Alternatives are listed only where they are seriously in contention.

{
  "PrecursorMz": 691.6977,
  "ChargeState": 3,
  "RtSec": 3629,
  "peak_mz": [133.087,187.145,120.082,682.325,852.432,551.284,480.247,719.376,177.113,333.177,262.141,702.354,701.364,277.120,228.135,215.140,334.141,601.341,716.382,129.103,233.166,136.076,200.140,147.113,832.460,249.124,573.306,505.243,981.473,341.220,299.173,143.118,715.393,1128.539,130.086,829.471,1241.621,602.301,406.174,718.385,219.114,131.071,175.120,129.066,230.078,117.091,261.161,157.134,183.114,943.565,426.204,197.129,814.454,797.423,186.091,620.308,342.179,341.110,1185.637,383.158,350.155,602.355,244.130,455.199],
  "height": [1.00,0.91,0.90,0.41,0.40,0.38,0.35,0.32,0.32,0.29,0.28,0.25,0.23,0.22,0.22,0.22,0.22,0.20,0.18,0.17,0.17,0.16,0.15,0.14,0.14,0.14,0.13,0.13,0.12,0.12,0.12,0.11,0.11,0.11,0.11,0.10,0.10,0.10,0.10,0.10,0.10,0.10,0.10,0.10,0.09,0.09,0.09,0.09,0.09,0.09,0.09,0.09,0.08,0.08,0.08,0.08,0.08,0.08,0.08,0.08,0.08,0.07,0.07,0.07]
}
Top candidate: TLYGANVIIFEGIMAFADK
Match confidence: firm
Next best: none
Modified residues: none | Formula: C97H149N21O27S | Monoisotopic mass: 2072.0652 Da | Bonds covered: 13 of 18 | Protein: Uridine-cytidine kinase-like 1 (UCKL1, Q9NWZ5) | Organism: Homo sapiens | Order taken from the database: T1-L2, Y3-N6, G12-I13
Fragment matches:
m/z 147.113: y1
m/z 262.141: y2
m/z 333.177: y3
m/z 480.247: y4
m/z 551.284: y5
m/z 682.325: y6
m/z 852.432: y8
m/z 981.473: y9
m/z 1128.539: y10
m/z 1241.621: y11
m/z 215.140: b2
m/z 620.308: b6
m/z 719.376: b7
m/z 832.460: b8
m/z 129.103: y1-H2O
m/z 130.086: y1-NH3
m/z 244.130: y2-H2O
m/z 718.385: y13-H2O(2+)
m/z 197.129: b2-H2O
m/z 602.301: b6-H2O
m/z 701.364: b7-H2O
m/z 702.354: b7-NH3
m/z 814.454: b8-H2O
m/z 187.145: a2
m/z 129.066: internal GA
m/z 219.114: internal AF
m/z 233.166: internal IF-CO
m/z 249.124: internal FE-CO
m/z 261.161: internal IF
m/z 277.120: internal FE
m/z 334.141: internal FEG
m/z 342.179: internal GANV
m/z 350.155: internal MAF
m/z 406.174: internal YGAN
m/z 120.082: Imm-F
m/z 136.076: Imm-Y

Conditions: Sample species: Homo sapiens. Proteins were digested with trypsin. Fragmentation mode: HCD.